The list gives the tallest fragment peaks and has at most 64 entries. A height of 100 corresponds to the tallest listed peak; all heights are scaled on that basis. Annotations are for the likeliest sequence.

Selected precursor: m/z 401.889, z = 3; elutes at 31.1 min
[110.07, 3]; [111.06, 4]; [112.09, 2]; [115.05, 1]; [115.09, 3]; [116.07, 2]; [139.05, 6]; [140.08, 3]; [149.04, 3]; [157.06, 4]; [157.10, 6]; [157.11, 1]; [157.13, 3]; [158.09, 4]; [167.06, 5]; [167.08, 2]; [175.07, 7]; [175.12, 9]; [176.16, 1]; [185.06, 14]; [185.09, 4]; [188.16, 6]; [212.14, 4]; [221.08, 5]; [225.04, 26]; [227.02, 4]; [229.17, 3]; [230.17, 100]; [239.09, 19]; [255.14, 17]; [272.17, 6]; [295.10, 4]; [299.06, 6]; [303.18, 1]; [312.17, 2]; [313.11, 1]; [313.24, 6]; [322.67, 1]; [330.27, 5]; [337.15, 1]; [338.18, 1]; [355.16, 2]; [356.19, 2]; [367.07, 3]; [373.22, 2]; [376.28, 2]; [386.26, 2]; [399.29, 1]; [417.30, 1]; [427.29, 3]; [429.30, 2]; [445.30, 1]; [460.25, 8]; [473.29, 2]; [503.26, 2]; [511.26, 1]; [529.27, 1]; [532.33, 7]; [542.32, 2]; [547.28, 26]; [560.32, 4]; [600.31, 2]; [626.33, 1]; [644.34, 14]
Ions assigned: 175.12 (y1); 272.17 (y2); 373.22 (y3); 460.25 (y4); 547.28 (y5); 644.34 (y6); 322.67 (y6++); 560.32 (b3); 157.11 (y1-H2O); 158.09 (y1-NH3); 255.14 (y2-NH3); 356.19 (y3-NH3); 529.27 (y5-H2O); 626.33 (y6-H2O); 185.06 (b2-H2O); 542.32 (b3-H2O); 175.07 (a2); 532.33 (a3); 112.09 (immonium R-NH3); 230.17 (whole tag)
ID: DSK(tmt)PSSTPR
Certainty: 99%
PTMs: a TMT 6/10/11-plex tag on K3 | Chemical formula: C47[13C]4H87N14[15N]O18 | Share of listed intensity explained: 57% | Species: Homo sapiens | Observed mass: 1202.645 Da | Residues whose order the peaks leave open: D1-K3

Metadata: Source organism: Homo sapiens. Conditions of this sample: strain: KKU-213; material: biliary tract cancer cells; extract: whole proteome. Digest: trypsin. The experiment used Q Exactive as its mass spectrometer.